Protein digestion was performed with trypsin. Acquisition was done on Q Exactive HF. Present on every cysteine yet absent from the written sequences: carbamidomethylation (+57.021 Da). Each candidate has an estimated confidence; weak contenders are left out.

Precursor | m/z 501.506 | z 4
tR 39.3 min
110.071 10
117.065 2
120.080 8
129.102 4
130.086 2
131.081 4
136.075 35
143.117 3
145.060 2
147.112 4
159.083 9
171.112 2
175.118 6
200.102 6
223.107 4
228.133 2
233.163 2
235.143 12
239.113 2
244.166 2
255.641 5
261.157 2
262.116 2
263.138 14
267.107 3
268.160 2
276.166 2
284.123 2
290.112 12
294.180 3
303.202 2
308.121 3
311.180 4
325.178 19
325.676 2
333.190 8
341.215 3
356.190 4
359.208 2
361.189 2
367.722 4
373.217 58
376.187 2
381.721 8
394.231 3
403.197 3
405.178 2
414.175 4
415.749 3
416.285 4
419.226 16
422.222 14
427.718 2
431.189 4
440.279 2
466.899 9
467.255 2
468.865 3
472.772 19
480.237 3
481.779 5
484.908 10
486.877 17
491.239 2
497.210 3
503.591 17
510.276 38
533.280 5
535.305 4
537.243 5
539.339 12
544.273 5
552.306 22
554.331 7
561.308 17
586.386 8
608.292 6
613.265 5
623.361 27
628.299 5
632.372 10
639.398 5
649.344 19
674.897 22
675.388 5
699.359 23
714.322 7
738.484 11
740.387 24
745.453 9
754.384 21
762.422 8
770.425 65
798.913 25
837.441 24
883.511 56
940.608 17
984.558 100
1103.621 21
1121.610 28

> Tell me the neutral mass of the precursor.
M = (m/z − 1.00728) × 4 = 2001.995 Da.

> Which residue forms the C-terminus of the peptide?
Arginine, symbol R.

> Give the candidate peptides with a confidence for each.
GSYVAQFEHTLFLHPTR
How sure: 0.99

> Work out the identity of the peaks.
y1 +R 175.118, y2 +T 276.166, y3 +P 373.217, y4 +H 510.276, y4++ 255.641, y5 +L 623.361, y6 +F 770.425, y7 +L 883.511, y8 +T 984.558, y9 +H 1121.610, y9++ 561.308, y11++ +FE 699.359, y13++ +AQ 798.913, b2 +GS 145.060, b3 +Y 308.121, b14+++ 544.273, y3-NH3 356.190, y9-H2O++ 552.306, y12-H2O++ 754.384, b3-H2O 290.112, b11-H2O++ 608.292, a2 117.065, int(VA-CO) 143.117, int(VA) 171.112, int(AQ) 200.102, int(LF-CO) 233.163, int(YV-CO) 235.143, int(HT) 239.113, int(LF) 261.157, int(YV) 263.138, int(EH) 267.107, int(QFE) 405.178, int(FEH) 414.175, imm. H 110.071, imm. F 120.080, imm. Y 136.075

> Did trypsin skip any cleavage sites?
Missed sites: 0.

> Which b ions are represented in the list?
b2, b3 and b14.